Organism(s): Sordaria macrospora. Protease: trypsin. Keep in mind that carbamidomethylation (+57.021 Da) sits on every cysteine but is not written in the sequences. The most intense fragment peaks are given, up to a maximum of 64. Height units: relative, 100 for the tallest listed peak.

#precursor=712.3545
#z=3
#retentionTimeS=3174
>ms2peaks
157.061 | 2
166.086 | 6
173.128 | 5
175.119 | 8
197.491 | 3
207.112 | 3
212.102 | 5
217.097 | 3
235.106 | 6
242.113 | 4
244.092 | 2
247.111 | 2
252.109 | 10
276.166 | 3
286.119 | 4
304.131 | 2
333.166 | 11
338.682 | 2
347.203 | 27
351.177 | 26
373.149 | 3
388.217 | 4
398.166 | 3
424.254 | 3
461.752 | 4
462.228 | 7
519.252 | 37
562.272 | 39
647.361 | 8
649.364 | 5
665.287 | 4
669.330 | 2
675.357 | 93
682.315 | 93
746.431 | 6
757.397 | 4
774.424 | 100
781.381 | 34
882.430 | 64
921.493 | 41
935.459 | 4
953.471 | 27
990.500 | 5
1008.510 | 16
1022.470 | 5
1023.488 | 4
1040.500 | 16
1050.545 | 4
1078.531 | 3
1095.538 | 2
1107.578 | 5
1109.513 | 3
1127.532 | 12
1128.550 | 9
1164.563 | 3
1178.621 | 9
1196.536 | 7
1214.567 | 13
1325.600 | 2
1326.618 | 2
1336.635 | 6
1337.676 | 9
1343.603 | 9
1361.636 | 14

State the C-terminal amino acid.
R, that is, arginine.

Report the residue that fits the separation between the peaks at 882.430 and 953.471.
The gap comes to 71.041. The residue that fits is alanine (A), residue mass 71.037.

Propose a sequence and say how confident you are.
1. HNVPNIVFSSSATVYGDATR [very high]

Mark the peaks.
175.12 is y1 | 207.11 is internal FS-CO | 212.10 is internal PN | 217.10 is internal FS-H2O | 235.11 is internal FS | 244.09 is internal GDA | 252.11 is b2 | 276.17 is y2 | 333.17 is b3-H2O | 347.20 is y3 | 351.18 is b3 | 424.25 is internal VPNI | 462.23 is y4 | 519.25 is y5 | 562.27 is b5 | 647.36 is a6 | 665.29 is y6-NH3 | 669.33 is b13-NH3^2 | 675.36 is b6 | 682.32 is y6 | 746.43 is a7 | 757.40 is b7-NH3 | 774.42 is b7 | 781.38 is y7 | 882.43 is y8 | 921.49 is b8 | 935.46 is y9-H2O | 953.47 is y9 | 1040.50 is y10 | 1078.53 is b10-NH3 | 1109.51 is y11-H2O | 1127.53 is y11 | 1214.57 is y12 | 1361.64 is y13

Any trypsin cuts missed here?
No missed sites.

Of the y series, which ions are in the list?
y1, y2, y3, y4, y5, y6, y7, y8, y9, y10, y11, y12 and y13.

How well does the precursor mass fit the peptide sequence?
The calculated m/z is 712.3554, so the error is -1.2 ppm.

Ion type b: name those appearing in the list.
b2, b3, b5, b6, b7 and b8.